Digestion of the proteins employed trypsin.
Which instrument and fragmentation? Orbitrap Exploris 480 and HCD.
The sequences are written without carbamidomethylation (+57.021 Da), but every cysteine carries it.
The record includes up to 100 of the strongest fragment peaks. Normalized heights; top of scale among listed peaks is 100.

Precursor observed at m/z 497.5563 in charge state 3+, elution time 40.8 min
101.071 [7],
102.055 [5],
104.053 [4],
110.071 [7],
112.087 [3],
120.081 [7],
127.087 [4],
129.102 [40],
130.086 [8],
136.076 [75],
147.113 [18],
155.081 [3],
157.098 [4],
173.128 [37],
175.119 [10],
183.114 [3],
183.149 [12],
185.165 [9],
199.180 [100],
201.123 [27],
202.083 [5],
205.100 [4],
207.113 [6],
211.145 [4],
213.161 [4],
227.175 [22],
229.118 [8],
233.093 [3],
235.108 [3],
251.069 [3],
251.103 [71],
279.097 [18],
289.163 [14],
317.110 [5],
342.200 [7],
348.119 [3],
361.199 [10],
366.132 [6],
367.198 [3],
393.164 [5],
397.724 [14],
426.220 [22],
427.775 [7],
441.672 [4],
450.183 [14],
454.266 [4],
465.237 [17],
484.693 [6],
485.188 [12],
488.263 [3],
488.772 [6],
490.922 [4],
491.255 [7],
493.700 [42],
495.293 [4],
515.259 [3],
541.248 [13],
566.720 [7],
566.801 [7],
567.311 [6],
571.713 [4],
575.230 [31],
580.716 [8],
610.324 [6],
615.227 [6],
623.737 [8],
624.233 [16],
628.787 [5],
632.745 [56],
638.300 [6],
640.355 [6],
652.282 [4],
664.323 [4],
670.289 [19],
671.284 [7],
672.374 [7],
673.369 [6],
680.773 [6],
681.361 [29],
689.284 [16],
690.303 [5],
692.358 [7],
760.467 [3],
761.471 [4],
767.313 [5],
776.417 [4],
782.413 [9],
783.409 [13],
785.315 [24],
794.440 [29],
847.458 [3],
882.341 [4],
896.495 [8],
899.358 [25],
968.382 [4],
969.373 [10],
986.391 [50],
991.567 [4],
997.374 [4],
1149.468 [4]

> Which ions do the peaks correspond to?
175.119 y1 +R | 289.163 y2 +N | 426.220 y3 +H | 541.248 y4 +D | 670.289 y5 +E | 785.315 y6 +D | 393.164 y6++ | 899.358 y7 +N | 450.183 y7++ | 986.391 y8 +S | 493.700 y8++ | 575.230 y9++ +Y | 632.745 y10++ +D | 689.284 y11++ +L | 227.175 b2 +LL | 342.200 b3 +D | 205.100 y3-NH3++ | 652.282 y5-H2O | 767.313 y6-H2O | 882.341 y7-NH3 | 441.672 y7-NH3++ | 968.382 y8-H2O | 969.373 y8-NH3 | 484.693 y8-H2O++ | 485.188 y8-NH3++ | 566.720 y9-NH3++ | 623.737 y10-H2O++ | 624.233 y10-NH3++ | 680.773 y11-NH3++ | 199.180 a2 | 201.123 LD-CO internal | 202.083 SN internal | 229.118 LD internal | 233.093 YS-H2O internal | 251.103 YS internal | 279.097 DY internal | 317.110 SND internal | 348.119 DYS-H2O internal | 366.132 DYS internal | 102.055 imm. E | 110.071 imm. H | 112.087 imm. R-NH3 | 136.076 imm. Y

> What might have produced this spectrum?
#1 LLDYSNDEDHNR: 99%

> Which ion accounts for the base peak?
The peak at m/z 199.180 is the ion a2, which here means the first 2 residues (LL), charge 1+, minus CO.

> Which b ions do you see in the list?
b2 and b3.